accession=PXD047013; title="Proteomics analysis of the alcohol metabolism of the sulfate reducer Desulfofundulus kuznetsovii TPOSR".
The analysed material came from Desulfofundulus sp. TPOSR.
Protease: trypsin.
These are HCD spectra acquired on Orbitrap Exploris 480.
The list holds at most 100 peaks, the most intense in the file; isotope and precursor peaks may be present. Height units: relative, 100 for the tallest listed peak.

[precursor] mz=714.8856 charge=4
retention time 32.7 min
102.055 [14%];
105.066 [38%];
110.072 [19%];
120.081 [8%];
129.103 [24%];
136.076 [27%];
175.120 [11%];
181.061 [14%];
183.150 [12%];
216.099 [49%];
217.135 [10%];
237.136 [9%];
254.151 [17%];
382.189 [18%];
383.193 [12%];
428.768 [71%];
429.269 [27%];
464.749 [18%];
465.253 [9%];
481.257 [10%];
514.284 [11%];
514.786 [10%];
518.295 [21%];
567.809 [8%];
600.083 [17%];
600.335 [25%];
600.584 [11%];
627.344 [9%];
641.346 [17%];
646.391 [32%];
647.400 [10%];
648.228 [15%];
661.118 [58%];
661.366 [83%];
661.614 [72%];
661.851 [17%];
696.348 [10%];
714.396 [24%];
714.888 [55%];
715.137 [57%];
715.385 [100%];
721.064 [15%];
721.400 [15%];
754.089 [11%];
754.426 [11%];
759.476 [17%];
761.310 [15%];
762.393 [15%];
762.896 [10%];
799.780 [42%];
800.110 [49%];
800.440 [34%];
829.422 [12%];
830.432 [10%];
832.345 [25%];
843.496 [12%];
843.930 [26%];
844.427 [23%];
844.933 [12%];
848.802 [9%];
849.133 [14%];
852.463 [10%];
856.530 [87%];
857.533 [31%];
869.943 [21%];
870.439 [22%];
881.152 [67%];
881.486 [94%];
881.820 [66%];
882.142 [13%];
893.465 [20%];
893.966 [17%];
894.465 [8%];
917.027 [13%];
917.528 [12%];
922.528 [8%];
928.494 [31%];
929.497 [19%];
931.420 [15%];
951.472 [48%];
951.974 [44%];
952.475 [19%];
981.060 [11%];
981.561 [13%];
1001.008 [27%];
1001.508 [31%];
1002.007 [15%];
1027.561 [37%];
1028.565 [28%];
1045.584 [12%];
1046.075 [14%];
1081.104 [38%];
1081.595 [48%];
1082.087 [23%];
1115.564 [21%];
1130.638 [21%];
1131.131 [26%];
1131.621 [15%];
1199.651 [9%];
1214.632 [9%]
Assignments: 102.055: imm E | 110.072: imm H | 120.081: imm F | 136.076: imm Y | 175.120: y1 | 216.099: b2 | 237.136: internal HV | 254.151: internal PGV | 382.189: internal PFH | 428.768: y7++ | 429.269: y7++ iso1 | 481.257: internal PFHV | 518.295: y4 | 646.391: y5 | 661.118: y23++++ | 661.366: y23++++ iso1 | 661.614: y23++++ iso2 | 696.348: b6 | 714.888: p++++ | 715.137: p++++ iso1 | 715.385: p++++ iso2 | 721.064: y19+++ | 721.400: y19+++ iso1 | 754.089: y20+++ | 754.426: y20+++ iso1 | 759.476: y6 | 799.780: y21+++ | 800.110: y21+++ iso1 | 800.440: y21+++ iso2 | 843.496: y15++ | 848.802: y22+++ | 849.133: y22+++ iso1 | 856.530: y7 | 857.533: y7 iso1 | 869.943: b16++ | 870.439: b16++ iso1 | 881.152: y23+++ | 881.486: y23+++ iso1 | 881.820: y23+++ iso2 | 917.027: y16++ | 917.528: y16++ iso1 | 951.472: b17++ | 951.974: b17++ iso1 | 952.475: b17++ iso2 | 981.060: y17++ | 981.561: y17++ iso1 | 1001.008: b18++ | 1001.508: b18++ iso1 | 1002.007: b18++ iso2 | 1045.584: y18++ | 1081.104: y19++ | 1130.638: y20++ | 1131.131: y20++ iso1
Call: SQPFHVAEQFTGRPGVYVPLKETIR
Confidence: 99%
Other candidates: -
Formula: C131H202N36O36 | Calculated mass: 2855.5082 Da | Backbone bonds with an ion: 16 of 24 | Protein match: ATP synthase subunit beta (atpD, A0A1M6HP77) | Position in protein: 404-428 | Cleavage: one end was not made by the enzyme | Order taken from the database: S1-Q2, T11-V16, E22-I24